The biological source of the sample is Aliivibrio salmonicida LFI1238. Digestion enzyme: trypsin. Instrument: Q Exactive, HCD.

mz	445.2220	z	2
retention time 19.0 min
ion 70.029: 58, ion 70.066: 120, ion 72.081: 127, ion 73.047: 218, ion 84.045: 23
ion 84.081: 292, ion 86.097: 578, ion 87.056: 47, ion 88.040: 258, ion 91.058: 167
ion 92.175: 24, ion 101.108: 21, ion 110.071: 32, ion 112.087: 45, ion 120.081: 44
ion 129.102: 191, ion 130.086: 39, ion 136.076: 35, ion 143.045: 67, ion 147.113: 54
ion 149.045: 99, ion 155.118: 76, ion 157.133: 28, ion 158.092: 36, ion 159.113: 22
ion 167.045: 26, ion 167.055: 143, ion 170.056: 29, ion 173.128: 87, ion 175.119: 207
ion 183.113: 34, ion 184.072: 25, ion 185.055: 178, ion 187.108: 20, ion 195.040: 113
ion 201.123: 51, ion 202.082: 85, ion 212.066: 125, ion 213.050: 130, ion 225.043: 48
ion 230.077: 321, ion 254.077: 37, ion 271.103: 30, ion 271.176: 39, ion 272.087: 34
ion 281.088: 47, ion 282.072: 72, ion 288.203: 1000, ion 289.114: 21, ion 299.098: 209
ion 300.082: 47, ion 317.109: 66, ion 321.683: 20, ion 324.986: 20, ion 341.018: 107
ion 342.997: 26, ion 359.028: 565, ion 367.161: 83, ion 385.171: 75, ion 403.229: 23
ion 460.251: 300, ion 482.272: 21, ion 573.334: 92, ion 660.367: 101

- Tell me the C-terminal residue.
  R = arginine.

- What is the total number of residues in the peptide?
  8 residues in total.

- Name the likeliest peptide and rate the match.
    DNSLGDIR 0.99

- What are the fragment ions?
  288.20 [y2], 86.10 [immonium L/I], 230.08 [b2], 460.25 [y4], 88.04 [a1], 299.10 [b3-H2O], 175.12 [y1], 213.05 [b2-NH3], 212.07 [b2-H2O], 660.37 [y6], 573.33 [y5], 173.13 [int SL-CO], 202.08 [a2], 317.11 [b3], 201.12 [int SL], 87.06 [immonium N], 300.08 [b3-NH3], 112.09 [immonium R-NH3], 271.18 [y2-NH3], 158.09 [y1-NH3], 183.11 [int SL-H2O], 403.23 [y3], 289.11 [a3], 321.68 [y6-H2O++]

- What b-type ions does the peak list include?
  b2 and b3.

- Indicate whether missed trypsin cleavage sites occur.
  Zero.

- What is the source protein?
  Membrane protein, putative phage protein (VSAL_I1921, B6EGM6), residues 184 to 191.